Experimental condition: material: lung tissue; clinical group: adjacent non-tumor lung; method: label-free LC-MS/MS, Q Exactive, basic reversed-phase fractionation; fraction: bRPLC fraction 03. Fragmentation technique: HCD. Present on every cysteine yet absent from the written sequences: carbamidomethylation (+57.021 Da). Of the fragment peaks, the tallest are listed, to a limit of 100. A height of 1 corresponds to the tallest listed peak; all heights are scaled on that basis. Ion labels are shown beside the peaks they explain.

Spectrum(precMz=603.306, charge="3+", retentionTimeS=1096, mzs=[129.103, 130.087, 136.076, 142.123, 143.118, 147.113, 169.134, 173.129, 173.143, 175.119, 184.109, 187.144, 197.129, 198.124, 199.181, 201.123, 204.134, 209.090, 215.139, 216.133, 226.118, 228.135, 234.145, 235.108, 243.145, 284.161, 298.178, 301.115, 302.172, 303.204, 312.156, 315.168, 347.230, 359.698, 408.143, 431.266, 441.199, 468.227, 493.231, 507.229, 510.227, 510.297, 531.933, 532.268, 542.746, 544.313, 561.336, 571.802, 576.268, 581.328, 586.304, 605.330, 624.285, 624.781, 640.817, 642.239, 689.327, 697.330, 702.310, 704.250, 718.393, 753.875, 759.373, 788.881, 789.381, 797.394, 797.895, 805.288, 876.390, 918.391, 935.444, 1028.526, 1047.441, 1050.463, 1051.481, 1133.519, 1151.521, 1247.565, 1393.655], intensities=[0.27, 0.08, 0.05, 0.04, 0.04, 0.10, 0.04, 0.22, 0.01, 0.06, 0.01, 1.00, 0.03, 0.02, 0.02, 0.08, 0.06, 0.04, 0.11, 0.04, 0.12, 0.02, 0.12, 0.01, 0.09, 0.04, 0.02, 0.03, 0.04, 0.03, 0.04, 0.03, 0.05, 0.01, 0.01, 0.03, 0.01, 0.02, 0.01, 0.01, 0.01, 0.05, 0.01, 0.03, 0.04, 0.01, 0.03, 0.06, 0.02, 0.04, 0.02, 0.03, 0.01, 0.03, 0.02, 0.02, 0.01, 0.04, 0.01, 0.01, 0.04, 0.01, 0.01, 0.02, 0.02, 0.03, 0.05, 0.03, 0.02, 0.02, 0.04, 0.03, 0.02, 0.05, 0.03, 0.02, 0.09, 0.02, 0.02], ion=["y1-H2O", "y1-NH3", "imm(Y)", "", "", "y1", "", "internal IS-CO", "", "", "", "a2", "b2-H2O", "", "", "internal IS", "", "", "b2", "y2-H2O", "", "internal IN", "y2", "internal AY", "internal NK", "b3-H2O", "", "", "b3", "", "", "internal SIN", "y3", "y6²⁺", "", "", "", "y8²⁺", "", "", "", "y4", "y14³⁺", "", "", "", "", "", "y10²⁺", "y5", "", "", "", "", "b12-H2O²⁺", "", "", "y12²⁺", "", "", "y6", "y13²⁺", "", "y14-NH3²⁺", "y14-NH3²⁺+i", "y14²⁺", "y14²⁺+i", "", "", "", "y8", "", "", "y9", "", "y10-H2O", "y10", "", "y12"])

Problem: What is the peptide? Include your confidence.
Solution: TISINKTDGCHAYLSK
Posterior probability: 0.99